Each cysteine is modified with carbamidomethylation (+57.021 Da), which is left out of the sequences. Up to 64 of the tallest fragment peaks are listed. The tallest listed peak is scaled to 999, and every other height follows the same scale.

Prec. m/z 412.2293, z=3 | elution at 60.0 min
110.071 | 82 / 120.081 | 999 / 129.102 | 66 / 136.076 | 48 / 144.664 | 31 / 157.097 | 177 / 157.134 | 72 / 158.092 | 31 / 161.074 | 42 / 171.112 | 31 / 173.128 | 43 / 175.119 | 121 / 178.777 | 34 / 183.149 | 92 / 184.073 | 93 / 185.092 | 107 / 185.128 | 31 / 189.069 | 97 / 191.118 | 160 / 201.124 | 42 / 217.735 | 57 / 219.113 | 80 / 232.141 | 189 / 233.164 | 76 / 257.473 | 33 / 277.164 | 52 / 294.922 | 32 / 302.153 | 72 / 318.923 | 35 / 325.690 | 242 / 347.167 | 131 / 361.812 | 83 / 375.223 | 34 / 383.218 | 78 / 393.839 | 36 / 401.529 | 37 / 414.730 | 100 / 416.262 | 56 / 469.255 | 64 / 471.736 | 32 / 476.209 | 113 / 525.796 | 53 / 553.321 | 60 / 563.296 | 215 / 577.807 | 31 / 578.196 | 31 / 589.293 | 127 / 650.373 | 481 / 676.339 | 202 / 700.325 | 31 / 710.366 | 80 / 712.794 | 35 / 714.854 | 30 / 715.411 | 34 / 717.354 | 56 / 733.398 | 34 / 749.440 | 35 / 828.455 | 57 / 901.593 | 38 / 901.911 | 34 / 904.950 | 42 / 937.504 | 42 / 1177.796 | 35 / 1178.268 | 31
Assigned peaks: 175.119 [y1] | 416.262 [y3] | 553.321 [y4] | 277.164 [y4++] | 650.373 [y5] | 325.690 [y5++] | 749.440 [y6] | 375.223 [y6++] | 937.504 [y8] | 469.255 [y8++] | 525.796 [y9++] | 383.218 [y10+++] | 185.092 [b2] | 158.092 [y1-NH3] | 157.097 [a2] | 302.153 [int LGM] | 110.071 [immonium H]
Match: SPLGMVPHQLR
Estimated confidence: 0.99
Modifications: none | Explained intensity: 31% | Bonds covered: 8 of 10 | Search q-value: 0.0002 | From protein: Ubiquitin-like modifier-activating enzyme ATG7 (A0A0F7SSC5) | Species: Phaffia rhodozyma | Measured neutral mass: 1233.666 Da | Stretches of unproven order: G4-M5, Q9-L10

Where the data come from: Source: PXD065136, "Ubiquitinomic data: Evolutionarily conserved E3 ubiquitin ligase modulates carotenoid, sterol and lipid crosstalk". The sample was sourced from Phaffia rhodozyma. Recorded for this sample: strain: CBS 6938; genotype: wild type; material: cells; time: 12 h culture; extract: K-ε-GG ubiquitin remnant peptide enrichment. The sample was digested using trypsin. MS/MS on Q Exactive HF-X, fragmentation by HCD.